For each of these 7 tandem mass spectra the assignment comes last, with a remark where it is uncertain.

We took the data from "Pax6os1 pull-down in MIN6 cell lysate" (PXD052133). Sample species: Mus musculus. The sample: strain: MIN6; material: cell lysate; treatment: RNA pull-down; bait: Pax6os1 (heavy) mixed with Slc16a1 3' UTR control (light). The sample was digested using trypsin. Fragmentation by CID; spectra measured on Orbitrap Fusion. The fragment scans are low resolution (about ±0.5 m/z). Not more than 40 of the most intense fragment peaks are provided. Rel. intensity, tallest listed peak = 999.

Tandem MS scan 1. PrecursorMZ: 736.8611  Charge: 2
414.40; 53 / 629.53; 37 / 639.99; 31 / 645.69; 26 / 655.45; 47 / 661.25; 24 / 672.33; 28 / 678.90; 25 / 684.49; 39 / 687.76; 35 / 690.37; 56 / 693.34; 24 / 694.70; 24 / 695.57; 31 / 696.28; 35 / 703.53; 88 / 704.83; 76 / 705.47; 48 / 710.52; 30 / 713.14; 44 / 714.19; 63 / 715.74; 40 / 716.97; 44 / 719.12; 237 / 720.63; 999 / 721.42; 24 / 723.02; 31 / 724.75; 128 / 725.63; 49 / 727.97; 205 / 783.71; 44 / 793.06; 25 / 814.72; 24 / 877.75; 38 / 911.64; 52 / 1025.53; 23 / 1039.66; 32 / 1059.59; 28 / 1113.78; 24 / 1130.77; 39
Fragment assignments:
414.40	y4
655.45	y6 +QL
783.71	y7 +Q
911.64	y8 +Q
1039.66	y9 +Q
690.37	b6
1059.59	b9 +QQL
1130.77	b10 +A
672.33	b6-H2O
727.97	precursor-H2O++
Rank 1: ASM[+15.9949]QQQQQLASAR[+10.0083]
Probability: 99%
Molecular formula: C51[13C]6H99N17[15N]4O22S; Calculated mass: 1471.7077 Da; Source protein: Chromatin target of PRMT1 protein (Chtop, Q9CY57); Precursor neutral mass: 1471.708 Da

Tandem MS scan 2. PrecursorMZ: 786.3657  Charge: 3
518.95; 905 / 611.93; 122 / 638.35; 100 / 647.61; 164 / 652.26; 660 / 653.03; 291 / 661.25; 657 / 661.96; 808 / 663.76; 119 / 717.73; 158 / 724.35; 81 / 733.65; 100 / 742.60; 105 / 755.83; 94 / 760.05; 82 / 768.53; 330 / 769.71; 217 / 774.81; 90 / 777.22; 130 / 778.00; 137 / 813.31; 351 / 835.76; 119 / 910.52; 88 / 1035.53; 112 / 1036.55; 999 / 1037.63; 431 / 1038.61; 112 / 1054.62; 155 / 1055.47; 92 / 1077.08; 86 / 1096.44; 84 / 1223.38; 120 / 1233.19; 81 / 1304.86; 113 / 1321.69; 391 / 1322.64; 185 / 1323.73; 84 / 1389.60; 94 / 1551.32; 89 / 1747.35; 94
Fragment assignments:
1036.55	y9
652.26	y12++ +PAV
724.35	y14++ +GS
760.05	y15++ +A
910.52	b9
1054.62	b11 +GS
611.93	b13++ +PA
1321.69	b14 +V
661.25	b14++
518.95	y9++ or b11-H2O++
1037.63	y9 M+1
1055.47	b11 M+1
1322.64	b14 M+1
Rank 1: SHVEDGDVAGSPAVPPAEQDPM[+15.9949]K[+8.0142]
Probability: 60%
Lower-ranked matches: something unlisted, 40%
Precursor neutral mass: 2356.075 Da

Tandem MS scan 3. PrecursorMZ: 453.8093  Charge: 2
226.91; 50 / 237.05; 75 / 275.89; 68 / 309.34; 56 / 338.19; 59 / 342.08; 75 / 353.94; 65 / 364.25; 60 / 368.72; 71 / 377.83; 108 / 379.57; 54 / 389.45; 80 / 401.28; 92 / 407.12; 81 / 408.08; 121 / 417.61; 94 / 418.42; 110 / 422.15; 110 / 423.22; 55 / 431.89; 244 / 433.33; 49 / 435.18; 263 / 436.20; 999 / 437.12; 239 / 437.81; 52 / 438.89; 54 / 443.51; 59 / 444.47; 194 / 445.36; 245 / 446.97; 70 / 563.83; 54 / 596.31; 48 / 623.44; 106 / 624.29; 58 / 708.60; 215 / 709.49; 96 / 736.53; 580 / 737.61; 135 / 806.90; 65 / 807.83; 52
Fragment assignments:
736.53	y6
623.44	y5 or b6
737.61	y6 M+1
Rank 1: VALLLLEK[+8.0142]
Probability: 35%
Lower-ranked matches: something unlisted, 65%
Precursor neutral mass: 905.604 Da

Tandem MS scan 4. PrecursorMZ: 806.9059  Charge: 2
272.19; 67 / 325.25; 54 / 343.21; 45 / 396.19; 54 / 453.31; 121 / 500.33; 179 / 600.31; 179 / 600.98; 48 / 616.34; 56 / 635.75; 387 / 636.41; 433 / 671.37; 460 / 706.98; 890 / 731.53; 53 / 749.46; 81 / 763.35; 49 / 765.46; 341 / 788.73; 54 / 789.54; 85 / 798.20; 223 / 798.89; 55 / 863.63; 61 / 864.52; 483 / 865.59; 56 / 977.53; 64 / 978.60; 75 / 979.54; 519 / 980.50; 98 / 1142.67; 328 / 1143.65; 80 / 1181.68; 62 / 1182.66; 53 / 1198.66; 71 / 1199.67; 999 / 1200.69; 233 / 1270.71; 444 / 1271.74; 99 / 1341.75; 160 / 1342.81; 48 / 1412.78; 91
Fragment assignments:
500.33	y4
636.41	y5 +K[+8.0142]
765.46	y6 +E
864.52	y7 +V
979.54	y8 +D
1142.67	y9 +Y
1199.67	y10 +G
600.31	y10++
1270.71	y11 +A
635.75	y11++
1412.78	y13 +AA
706.98	y13++
763.35	y14++ +L
343.21	b4
749.46	b8
977.53	b10 +VE
1181.68	y10-H2O
325.25	b4-H2O
396.19	b5-H2O
453.31	b6-H2O
616.34	b7-H2O
731.53	b8-H2O
671.37	y12++ or b13++
1341.75	y12 or b13
798.20	precursor-H2O++
865.59	y7 M+1
980.50	y8 M+1
1143.65	y9 M+1
1200.69	y10 M+1
1271.74	y11 M+1
Rank 1: SLAAAGYDVEK[+8.0142]NNSR[+10.0083]
Probability: 99%
Molecular formula: C54[13C]12H107N15[15N]6O25; Calculated mass: 1611.7972 Da; Source protein: Histone H1.1 (H1-1, P43275); Precursor neutral mass: 1611.797 Da

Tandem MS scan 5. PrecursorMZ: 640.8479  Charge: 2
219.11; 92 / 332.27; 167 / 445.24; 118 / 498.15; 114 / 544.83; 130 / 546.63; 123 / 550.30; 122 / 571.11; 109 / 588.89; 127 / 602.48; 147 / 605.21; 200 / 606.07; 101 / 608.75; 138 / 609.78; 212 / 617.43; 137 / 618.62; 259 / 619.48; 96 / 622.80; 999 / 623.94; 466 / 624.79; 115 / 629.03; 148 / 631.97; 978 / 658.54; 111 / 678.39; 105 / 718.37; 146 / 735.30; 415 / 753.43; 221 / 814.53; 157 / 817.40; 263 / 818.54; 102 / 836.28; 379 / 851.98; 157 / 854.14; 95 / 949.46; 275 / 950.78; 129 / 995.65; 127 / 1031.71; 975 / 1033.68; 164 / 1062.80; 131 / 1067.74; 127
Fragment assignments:
550.30	y4
678.39	y5 +Q
735.30	y6 +G
836.28	y7 +T
949.46	y8 +I
1062.80	y9 +I
605.21	y10++ +F
219.11	b2 +AF
332.27	b3 +I
445.24	b4 +I
995.65	b9
718.37	y6-NH3
814.53	b8-H2O
631.97	precursor-H2O++
Rank 1: AFIITGQTYTR[+10.0083]
Probability: 99%
Molecular formula: C52[13C]6H91N11[15N]4O17; Calculated mass: 1279.6800 Da; Source protein: Adenylosuccinate lyase (Adsl, P54822); Precursor neutral mass: 1279.681 Da

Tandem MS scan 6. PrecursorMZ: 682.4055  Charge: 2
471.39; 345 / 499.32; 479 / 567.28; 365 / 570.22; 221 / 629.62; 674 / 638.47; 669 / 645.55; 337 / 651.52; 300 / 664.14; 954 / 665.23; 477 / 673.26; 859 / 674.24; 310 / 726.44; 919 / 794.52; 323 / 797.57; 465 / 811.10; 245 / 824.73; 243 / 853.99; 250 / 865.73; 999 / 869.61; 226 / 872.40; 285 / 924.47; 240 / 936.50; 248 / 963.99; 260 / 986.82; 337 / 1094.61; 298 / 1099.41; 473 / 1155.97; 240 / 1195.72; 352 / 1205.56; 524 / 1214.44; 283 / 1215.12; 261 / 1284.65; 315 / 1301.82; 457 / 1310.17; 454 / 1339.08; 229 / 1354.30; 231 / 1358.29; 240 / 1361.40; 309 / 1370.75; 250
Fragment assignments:
499.32	y4
570.22	y5 +A
726.44	y7 +GV
797.57	y8 +A
567.28	b5
638.47	b6 +A
794.52	b8 +GV
865.73	b9 +A
673.26	precursor-H2O++
Rank 1: IVQLLAGVADQTK[+8.0142]
Probability: 55%
Lower-ranked matches: something unlisted, 45%
Precursor neutral mass: 1362.796 Da

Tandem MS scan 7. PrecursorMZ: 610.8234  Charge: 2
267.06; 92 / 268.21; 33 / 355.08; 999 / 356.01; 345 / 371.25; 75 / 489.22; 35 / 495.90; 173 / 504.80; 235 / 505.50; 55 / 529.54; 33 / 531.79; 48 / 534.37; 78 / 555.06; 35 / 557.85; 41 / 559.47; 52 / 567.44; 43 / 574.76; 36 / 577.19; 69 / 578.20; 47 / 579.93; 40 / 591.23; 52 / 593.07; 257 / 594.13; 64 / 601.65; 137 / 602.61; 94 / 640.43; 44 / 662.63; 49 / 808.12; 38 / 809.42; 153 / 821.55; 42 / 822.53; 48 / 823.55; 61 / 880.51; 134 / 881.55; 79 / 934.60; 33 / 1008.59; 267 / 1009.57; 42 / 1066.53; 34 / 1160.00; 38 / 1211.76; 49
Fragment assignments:
371.25	y3 +TDK[+8.0142]
534.37	y4 +Y
809.42	y6 +FQ
880.51	y7 +A
1008.59	y8 +Q
504.80	y8++
559.47	b5
1066.53	b9
495.90	y8-H2O++
934.60	b8-NH3
822.53	a7
601.65	precursor-H2O++
881.55	y7 M+1
1009.57	y8 M+1
Rank 1: LVQAFQYTDK[+8.0142]
Probability: 99%
Molecular formula: C50[13C]6H85N11[15N]2O17; Calculated mass: 1219.6328 Da; Source protein: Peroxiredoxin-4 (Prdx4, O08807); Precursor neutral mass: 1219.632 Da